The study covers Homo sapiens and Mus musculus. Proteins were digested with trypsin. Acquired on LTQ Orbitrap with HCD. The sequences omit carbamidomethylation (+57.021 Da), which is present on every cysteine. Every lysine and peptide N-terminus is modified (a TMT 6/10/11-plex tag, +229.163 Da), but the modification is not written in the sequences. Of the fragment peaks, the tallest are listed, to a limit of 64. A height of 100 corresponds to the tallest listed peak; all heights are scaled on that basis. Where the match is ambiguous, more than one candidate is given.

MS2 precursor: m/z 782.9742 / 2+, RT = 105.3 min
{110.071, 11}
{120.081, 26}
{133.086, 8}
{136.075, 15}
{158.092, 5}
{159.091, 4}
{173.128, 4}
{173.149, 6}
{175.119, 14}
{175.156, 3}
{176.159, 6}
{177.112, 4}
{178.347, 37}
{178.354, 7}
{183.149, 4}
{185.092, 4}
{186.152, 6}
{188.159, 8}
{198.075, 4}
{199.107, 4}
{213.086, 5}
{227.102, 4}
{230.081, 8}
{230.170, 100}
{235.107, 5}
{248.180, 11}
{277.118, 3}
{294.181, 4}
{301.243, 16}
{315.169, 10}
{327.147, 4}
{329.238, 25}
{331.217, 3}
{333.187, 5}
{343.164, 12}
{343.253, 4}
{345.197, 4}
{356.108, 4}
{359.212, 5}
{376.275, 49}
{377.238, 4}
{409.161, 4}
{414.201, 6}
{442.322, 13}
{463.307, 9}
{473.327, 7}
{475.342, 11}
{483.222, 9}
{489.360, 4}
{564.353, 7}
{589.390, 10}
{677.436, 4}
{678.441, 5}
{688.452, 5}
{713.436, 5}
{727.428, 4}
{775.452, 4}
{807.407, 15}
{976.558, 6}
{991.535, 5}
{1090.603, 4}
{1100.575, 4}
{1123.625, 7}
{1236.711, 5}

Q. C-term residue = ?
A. K = lysine.

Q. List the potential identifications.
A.
  VLFSSNGGVVK (prob. 99%)

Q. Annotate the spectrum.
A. 230.170 is tag ion, 376.275 is y1, 120.081 is imm. F, 329.238 is b1, 301.243 is a1, 442.322 is b2, 475.342 is y2, 589.390 is b3, 1123.625 is y9, 976.558 is y8, 688.452 is y5, 1236.711 is y10, 991.535 is b8, 1090.603 is b9